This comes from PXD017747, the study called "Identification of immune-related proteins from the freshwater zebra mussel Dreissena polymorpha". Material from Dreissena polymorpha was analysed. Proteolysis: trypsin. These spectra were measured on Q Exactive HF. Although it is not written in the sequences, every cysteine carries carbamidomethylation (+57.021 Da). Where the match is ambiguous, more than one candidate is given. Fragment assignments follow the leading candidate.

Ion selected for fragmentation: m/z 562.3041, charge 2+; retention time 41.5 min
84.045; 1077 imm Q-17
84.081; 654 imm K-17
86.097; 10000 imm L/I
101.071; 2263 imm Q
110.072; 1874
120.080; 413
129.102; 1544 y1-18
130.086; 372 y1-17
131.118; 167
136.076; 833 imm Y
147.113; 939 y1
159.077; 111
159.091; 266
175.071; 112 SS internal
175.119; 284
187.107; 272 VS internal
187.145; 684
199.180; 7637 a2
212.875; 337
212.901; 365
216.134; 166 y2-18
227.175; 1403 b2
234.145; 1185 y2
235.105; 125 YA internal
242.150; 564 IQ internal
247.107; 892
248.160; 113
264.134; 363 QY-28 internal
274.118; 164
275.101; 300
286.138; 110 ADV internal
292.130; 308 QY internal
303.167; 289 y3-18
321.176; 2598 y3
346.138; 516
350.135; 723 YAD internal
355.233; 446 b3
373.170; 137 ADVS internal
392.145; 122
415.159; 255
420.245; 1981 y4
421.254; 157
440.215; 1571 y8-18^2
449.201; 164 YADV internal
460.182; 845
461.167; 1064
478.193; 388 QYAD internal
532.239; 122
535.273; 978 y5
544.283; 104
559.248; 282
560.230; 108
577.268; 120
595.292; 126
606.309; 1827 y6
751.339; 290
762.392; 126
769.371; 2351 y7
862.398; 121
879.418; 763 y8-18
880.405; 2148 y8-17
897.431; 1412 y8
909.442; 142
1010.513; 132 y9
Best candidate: LIQYADVSSK
How sure: 99%
Molecular formula: C50H82N12O17 | Calculated mass: 1122.5921 Da | Precursor mass error: +1.4 ppm | Intensity explained: 82% | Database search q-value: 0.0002 | Organism: Dreissena polymorpha | Precursor neutral mass: 1122.594 Da | Residues the ladder does not order: none